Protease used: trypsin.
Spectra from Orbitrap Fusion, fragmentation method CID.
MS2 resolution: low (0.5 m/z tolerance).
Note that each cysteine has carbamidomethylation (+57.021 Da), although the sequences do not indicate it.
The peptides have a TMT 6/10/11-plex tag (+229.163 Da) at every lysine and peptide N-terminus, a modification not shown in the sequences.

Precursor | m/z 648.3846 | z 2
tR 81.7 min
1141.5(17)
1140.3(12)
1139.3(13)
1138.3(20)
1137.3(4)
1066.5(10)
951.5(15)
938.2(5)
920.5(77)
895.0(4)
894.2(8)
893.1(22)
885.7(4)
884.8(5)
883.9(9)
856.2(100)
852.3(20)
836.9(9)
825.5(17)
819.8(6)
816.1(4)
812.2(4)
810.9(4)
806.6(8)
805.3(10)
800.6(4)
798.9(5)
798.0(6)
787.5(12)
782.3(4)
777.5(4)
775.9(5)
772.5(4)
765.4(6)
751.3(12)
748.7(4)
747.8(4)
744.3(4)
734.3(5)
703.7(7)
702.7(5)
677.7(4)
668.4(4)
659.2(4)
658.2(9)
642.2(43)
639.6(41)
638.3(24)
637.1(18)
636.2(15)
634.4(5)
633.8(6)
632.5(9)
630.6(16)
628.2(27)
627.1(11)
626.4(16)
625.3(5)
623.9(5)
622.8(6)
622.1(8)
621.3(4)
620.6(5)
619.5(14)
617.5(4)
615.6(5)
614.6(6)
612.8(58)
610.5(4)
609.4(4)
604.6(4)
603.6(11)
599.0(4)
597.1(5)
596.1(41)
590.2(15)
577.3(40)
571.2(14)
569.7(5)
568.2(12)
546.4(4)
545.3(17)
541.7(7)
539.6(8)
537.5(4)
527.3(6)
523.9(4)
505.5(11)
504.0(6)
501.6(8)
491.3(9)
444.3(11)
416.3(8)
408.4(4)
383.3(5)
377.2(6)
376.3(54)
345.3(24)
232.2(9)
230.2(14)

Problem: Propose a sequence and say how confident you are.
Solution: DVTIFDK [99%]

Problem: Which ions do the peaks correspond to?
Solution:
345.3	b1
376.3	y1
377.2	y1 isotope
416.3	a2
444.3	b2
491.3	y2
527.3	b3-H2O
545.3	b3
546.4	b3 isotope
638.3	y3
639.6	precursor-H2O++
658.2	b4
659.2	b4 isotope
751.3	y4
787.5	b5-H2O
805.3	b5
852.3	y5
920.5	b6
951.5	y6

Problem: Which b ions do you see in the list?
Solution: b1, b2, b3, b4, b5 and b6.

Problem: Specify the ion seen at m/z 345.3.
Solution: You are looking at b1 at m/z 345.3, which corresponds to the first residue (D), charge 1+.

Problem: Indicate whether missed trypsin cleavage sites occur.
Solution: No, none.